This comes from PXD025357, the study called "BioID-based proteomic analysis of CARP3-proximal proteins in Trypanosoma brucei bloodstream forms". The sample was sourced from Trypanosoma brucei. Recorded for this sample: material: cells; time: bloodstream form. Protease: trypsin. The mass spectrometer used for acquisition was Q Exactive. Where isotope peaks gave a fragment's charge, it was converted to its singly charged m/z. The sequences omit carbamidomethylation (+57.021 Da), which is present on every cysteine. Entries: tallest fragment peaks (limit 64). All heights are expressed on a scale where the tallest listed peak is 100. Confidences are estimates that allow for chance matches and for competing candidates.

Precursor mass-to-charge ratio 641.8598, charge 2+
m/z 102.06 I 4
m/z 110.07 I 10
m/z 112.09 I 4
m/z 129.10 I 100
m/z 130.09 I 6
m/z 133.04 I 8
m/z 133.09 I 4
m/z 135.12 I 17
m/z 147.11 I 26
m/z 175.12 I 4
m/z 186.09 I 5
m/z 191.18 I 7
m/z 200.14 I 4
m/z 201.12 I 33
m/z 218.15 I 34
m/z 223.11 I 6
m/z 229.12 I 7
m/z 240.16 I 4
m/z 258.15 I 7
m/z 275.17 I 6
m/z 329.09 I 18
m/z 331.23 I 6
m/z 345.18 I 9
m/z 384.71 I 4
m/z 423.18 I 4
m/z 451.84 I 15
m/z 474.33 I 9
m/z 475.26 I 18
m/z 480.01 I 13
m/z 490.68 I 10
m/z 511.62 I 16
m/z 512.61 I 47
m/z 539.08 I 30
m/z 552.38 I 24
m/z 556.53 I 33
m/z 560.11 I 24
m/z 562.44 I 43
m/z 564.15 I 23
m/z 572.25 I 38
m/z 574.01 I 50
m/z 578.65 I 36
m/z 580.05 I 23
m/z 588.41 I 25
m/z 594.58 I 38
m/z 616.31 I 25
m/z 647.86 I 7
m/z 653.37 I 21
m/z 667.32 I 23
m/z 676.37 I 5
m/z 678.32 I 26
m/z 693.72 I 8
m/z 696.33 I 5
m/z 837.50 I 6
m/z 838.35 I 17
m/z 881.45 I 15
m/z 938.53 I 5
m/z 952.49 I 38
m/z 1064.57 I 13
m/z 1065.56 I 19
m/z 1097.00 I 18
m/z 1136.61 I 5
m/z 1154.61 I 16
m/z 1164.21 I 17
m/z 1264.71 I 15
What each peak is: 147.11 = y1 | 218.15 = y2 | 331.23 = y3 | 653.37 = y6 | 837.50 = y8 | 938.53 = y9 | 1154.61 = y11 | 345.18 = b3 | 881.45 = b8 | 952.49 = b9 | 1065.56 = b10 | 1136.61 = b11 | 129.10 = y1-H2O | 130.09 = y1-NH3 | 200.14 = y2-H2O | 201.12 = y2-NH3 | 110.07 = immonium H
Assignment: KTDTALHNAIAK [confident]
Mods: none | Precursor mass error: +0.7 ppm | Matched intensity: 31% | Bonds covered: 8 of 11 | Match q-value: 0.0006 | Measured neutral mass: 1281.705 Da